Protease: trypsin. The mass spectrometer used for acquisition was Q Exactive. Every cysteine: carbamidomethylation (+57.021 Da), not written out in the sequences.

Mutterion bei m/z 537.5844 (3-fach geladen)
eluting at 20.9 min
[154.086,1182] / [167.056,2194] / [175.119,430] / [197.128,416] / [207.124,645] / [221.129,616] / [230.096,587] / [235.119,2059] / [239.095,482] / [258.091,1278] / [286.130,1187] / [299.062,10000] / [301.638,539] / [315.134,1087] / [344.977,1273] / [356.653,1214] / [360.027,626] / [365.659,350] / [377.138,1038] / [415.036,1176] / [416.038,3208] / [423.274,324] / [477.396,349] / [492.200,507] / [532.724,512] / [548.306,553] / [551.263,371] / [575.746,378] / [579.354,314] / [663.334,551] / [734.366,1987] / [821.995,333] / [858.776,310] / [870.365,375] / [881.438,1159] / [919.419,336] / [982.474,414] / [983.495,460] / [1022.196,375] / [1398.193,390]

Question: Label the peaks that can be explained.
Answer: [(548.306, "y5+"), (663.334, "y6+"), (734.366, "y7+"), (881.438, "y8+"), (982.474, "y9+"), (235.119, "b2+"), (492.200, "b4+"), (315.134, "b5++"), (365.659, "b6++"), (551.263, "y10-H2O++"), (377.138, "b3-H2O+"), (356.653, "b6-H2O++"), (207.124, "a2+")]

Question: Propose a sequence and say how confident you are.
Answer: HPCPHTFADNSTVK [confident]

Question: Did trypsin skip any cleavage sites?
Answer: Missed sites: 0.

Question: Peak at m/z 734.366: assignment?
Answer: The ion y7+ gives the peak at m/z 734.366; it corresponds to the last 7 residues (ADNSTVK), charge 1+.